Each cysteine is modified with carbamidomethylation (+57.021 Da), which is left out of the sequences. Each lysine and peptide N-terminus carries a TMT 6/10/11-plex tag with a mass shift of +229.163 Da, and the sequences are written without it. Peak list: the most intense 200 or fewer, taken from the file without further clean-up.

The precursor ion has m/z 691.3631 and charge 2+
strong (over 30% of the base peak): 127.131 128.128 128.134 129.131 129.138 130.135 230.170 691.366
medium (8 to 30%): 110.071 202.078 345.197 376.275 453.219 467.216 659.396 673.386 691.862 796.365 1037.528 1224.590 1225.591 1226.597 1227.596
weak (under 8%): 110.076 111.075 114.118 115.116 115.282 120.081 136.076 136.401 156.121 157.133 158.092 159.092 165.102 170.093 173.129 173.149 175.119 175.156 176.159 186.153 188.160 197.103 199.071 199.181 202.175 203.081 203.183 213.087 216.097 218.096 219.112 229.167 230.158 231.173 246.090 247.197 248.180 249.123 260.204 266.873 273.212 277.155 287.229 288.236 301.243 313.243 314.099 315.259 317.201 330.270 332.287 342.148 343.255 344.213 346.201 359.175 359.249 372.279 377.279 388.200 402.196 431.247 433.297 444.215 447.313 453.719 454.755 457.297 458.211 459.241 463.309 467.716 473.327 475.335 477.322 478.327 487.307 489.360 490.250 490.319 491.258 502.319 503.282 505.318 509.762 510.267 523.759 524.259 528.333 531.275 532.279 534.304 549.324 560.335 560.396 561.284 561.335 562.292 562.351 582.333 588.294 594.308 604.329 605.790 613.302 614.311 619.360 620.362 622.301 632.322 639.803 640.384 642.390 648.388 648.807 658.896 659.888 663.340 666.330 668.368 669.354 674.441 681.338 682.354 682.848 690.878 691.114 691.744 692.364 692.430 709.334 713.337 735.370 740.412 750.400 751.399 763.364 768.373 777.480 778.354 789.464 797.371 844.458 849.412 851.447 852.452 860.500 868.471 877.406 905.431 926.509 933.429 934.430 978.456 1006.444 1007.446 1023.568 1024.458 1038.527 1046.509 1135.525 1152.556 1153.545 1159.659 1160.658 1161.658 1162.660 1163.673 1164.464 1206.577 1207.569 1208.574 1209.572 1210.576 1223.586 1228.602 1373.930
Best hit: DWTMNEK
Confidence: almost certain
Calculated monoisotopic mass: 1380.7113 Da
Precursor mass error: +0.2 ppm
Matched intensity: 62%
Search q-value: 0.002
Protein: TonB-dependent receptor (EG352_16380, A0AAD0YY40)
Location: 313-319
Precursor neutral mass: 1380.712 Da
Residues the ladder does not order: none
Interpreted peaks:
ion	m/z
parent++	691.37
reporter	127.13
reporter	128.13
reporter	128.13
reporter	129.14
reporter	129.13
reporter	130.14
intact tag	230.17
y1	376.28
parent++ 13C	691.86
b1	345.20
y6	1037.53
y4	750.40
y5	851.45
b3	632.32
b2	531.28
y3	619.36
y2	505.32
b4	763.36
b5	877.41
parent-H2O++	682.35
b6	1006.44
a2	503.28
intact tag 13C	231.17
y1 13C	377.28
b3-H2O	614.31
a6	978.46
a5	849.41
y6 13C	1038.53
y1-NH3	359.25
y3 13C	620.36
y5 13C	852.45
b6 13C	1007.45
b1 13C	346.20
a3	604.33
y2-H2O	487.31
y4 13C	751.40
a1	317.20
parent++ 13C2	692.36
b2 13C	532.28
imm. W	159.09
a4	735.37

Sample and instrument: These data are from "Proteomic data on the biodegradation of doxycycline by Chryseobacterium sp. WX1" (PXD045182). The material is from Chryseobacterium sp. P567. The sample: strain: WX1; material: cells; time: 24 h; medium: doxycycline degradation medium. Digestion: trypsin. Instrument used: Orbitrap Exploris 480. Fragmentation used: HCD.